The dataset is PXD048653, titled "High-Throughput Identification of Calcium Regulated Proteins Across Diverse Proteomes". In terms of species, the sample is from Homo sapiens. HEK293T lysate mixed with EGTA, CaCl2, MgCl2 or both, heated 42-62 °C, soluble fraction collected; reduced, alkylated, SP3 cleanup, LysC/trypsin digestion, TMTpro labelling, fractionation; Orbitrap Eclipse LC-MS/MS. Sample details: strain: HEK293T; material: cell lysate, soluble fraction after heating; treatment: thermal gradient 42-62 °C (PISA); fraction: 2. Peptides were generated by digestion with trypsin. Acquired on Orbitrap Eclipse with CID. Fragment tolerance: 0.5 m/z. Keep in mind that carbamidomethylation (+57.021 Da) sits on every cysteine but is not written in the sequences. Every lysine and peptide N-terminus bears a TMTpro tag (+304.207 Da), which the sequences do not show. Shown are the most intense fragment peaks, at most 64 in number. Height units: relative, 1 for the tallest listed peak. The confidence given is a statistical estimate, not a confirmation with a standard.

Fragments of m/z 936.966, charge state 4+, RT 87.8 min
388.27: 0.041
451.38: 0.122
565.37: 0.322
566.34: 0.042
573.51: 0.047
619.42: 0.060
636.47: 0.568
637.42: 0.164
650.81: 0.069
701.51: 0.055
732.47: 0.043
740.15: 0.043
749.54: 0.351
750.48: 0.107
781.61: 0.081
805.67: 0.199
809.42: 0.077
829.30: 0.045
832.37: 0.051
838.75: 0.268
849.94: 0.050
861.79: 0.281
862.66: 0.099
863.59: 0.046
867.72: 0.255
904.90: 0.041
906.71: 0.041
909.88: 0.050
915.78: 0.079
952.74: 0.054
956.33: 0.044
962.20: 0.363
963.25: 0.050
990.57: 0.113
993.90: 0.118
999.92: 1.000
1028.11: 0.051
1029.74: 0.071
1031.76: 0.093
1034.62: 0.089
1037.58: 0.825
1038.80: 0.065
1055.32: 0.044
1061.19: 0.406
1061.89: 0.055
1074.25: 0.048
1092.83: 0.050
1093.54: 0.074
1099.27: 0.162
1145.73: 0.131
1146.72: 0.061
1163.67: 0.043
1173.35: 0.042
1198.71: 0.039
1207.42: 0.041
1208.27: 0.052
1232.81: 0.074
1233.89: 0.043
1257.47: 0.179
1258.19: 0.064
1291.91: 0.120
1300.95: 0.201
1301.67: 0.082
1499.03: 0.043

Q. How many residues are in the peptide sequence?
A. It has 28 residues.

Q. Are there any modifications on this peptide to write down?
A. None.

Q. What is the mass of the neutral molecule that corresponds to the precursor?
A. First m/z − 1.00728, then × 4: 3743.835 Da.

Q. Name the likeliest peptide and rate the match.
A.
#1 TALLESDEHTCPTCHQNDVSPDALIANK 99%

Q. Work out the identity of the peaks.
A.
m/z 999.92: b24+++
m/z 1037.58: b25+++
m/z 636.47: y3
m/z 1061.19: b26+++
m/z 962.20: b23+++
m/z 749.54: y4
m/z 565.37: y2
m/z 861.79: y20+++ or b20-H2O+++
m/z 838.75: b19+++
m/z 867.72: b20+++
m/z 1300.95: b20++
m/z 805.67: b18+++
m/z 1257.47: b19++
m/z 637.42: y3 13C
m/z 1099.27: b27+++
m/z 1145.73: y8
m/z 451.38: y1
m/z 1291.91: y20++ or b20-H2O++
m/z 750.48: y4 13C
m/z 862.66: y5
m/z 1034.62: b7
m/z 781.61: b11++
m/z 1232.81: y9
m/z 1146.72: y8 13C
m/z 619.42: y3-NH3
m/z 701.51: b10++
m/z 863.59: y5 13C
m/z 1163.67: b8
m/z 732.47: y4-NH3
m/z 1233.89: y9 13C
m/z 566.34: y2 13C
m/z 1198.71: b18-H2O++